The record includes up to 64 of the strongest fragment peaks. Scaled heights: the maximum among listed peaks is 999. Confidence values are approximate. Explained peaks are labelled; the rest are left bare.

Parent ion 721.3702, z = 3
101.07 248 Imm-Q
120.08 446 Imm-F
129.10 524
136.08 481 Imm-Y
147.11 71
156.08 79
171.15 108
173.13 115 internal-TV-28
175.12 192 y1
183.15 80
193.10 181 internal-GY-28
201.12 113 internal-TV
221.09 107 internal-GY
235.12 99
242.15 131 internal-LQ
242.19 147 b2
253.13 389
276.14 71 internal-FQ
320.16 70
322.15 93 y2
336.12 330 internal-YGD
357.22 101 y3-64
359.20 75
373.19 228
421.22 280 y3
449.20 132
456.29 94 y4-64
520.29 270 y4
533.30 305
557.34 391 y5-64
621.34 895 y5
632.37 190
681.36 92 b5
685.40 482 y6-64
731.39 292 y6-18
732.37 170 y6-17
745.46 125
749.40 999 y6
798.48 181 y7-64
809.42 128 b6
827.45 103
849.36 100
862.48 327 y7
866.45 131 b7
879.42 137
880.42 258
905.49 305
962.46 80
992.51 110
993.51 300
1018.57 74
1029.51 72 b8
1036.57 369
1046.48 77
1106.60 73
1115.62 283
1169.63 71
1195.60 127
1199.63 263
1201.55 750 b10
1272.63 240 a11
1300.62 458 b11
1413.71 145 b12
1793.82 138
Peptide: LKEYFQGYGDVLQTVVM(+15.99)R 98%
Modified residues: oxidation on M17 | Molecular formula: C98H152N24O29S | Monoisotopic mass: 2161.0878 Da | Intensity explained: 63% | Backbone bonds with an ion: 13 of 17 | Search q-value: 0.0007 | From protein: Heterogeneous nuclear ribonucleoprotein 1-like (LOC104215605, A0A1U7VBL5) | Protein positions: 22-39 | Residues the ladder does not order: L1-K2, E3-F5, G9-D10

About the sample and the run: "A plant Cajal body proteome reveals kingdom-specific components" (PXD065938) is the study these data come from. The origin of the sample is Nicotiana benthamiana. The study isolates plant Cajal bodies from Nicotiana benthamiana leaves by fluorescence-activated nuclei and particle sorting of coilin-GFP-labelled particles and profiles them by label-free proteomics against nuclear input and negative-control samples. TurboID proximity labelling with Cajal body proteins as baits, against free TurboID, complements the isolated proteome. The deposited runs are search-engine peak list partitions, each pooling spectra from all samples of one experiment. Experimental condition: material: leaf nuclear fractions and isolated Cajal bodies; extract: fluorescence-activated sorted nuclei and particles, crosslink reversed; method: label-free, Orbitrap Exploris 480, top20 HCD; pooled peak list. The sample was digested using trypsin. Fragment m/z values are singly charged equivalents where a charge could be assigned, and as recorded otherwise.